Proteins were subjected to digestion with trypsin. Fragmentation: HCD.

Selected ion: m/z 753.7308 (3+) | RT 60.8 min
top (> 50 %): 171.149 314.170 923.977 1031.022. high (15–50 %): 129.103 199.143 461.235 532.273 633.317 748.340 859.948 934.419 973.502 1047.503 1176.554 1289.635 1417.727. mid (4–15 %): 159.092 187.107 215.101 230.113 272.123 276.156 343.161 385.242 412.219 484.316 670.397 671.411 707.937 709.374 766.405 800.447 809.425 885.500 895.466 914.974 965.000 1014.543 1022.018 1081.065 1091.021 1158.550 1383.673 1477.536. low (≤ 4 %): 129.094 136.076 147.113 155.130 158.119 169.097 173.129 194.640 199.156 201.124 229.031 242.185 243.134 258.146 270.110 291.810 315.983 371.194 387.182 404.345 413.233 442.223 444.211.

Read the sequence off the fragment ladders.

Precursor m/z 753.7308 at 3+ works out to 2258.171 Da neutral mass.

y series | from C-terminus | start H2O + H+ (19.018):
y1 147.113: +128.095 = K
y2 276.156: +129.043 = E
y4 461.235: +185.079 = a gap (could be A + N, or G + Q, in either order)
y5 532.273: +71.038 = A
y6 633.317: +101.044 = T
y7 748.340: +115.023 = D
y8 934.419: +186.079 = W
y9 1047.503: +113.084 = L/I
y10 1176.554: +129.051 = E
y11 1289.635: +113.081 = L/I
y12 1417.727: +128.092 = K
Remaining mass between the last y ion and MH+: 841.45 = an unresolved gap

Starting from a proton (1.007), the b series reads from the N-terminus:
b2 199.143: +198.136 = a mass that would fit V + V
b3 314.170: +115.027 = D
b4 413.233: +99.063 = V

b 413.233 plus y 1417.727 differs from the neutral mass plus two protons by 429.23 = an unresolved gap

Reading, N- to C-terminus: [198.136]DV[429.23]KLELWDTA[185.079]EK (unresolved stretches are given as masses). I and L are not distinguished.

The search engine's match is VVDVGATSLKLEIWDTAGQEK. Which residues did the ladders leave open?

Gap 198.136 -> VV (198.137)
Gap 429.23 -> GATSL (429.222)
Gap 185.079 -> GQ (185.080)
Its calculated mass is 2258.179 Da, and the precursor gives 2258.171.

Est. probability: 99%
Peak assignments: a2 = 171.15; y19 2+ = 1031.02; b3 = 314.17; y17 2+ = 923.98; y8 = 934.42; y7 = 748.34; y11 = 1289.64; b2 = 199.14; y6 = 633.32; y18 2+ = 973.50; y10 = 1176.55; y9 = 1047.50; y12 = 1417.73; y4 = 461.24; y15 2+ = 859.95; y1-H2O = 129.10; y5 = 532.27; y19-H2O 2+ = 1022.02; y14 2+ = 809.43; int(VD-CO) = 187.11; int(DVGA) = 343.16; a4 = 385.24; y12 2+ = 709.37; int(DVG) = 272.12; Imm-W = 159.09; y17-H2O 2+ = 914.97; int(VD) = 215.10; y18-NH3 2+ = 965.00; y16 2+ = 895.47; y2 = 276.16; y10-H2O = 1158.55; int(GAT) = 230.11; b4 = 413.23; y2-H2O = 258.15; y4-NH3 = 444.21; int(SL-CO) = 173.13; int(LE) = 243.13; int(LK) = 242.19; y3-NH3 = 387.18; int(VDVG) = 371.19; int(SL) = 201.12; y1 = 147.11